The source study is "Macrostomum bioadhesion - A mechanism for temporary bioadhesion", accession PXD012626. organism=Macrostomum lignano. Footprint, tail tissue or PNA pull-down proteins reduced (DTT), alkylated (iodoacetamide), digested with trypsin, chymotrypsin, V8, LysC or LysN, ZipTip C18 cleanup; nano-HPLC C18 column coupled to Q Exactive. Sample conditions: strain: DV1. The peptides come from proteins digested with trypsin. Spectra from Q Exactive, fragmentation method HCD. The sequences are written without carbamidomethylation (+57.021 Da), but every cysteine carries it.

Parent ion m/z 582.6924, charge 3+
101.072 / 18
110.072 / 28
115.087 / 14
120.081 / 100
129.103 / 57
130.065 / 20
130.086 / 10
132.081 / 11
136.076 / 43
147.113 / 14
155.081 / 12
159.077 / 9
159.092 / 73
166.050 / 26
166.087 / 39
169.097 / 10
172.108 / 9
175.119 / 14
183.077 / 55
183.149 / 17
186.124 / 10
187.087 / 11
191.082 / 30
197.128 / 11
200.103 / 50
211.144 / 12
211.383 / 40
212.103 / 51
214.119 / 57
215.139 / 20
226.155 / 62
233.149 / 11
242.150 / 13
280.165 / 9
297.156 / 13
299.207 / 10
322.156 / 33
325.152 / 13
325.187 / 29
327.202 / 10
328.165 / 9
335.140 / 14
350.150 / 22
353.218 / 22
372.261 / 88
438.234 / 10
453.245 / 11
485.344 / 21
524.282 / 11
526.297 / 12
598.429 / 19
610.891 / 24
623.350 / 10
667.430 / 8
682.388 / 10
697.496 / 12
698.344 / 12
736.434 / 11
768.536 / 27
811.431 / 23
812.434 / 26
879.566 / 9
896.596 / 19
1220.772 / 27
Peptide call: AQGGVLPNIQAVLLPKK
Match confidence: near certain
Chemical formula: C80H140N22O21
Monoisotopic mass: 1745.0563 Da
Mass error: -0.6 ppm
Share of listed intensity explained: 40%
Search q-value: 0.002
Neutral mass: 1745.055 Da
Order not shown by the fragments: A1-Q2, G3-V5, N8-I9, P15-K16
Peak labels:
imm(Q)	101.072
y1-H2O	129.103
y1-NH3	130.086
y1	147.113
a2	172.108
b2-NH3	183.077
b2	200.103
GGV internal	214.119
LPN internal	325.187
GGVL internal	327.202
y3	372.261
PNIQ internal	453.245
y4	485.344
PNIQA internal	524.282
b6	526.297
y5	598.429
y11^2+	610.891
b7	623.350
y12^2+	667.430
y6	697.496
y7	768.536
y8-NH3	879.566
y8	896.596
y11	1220.772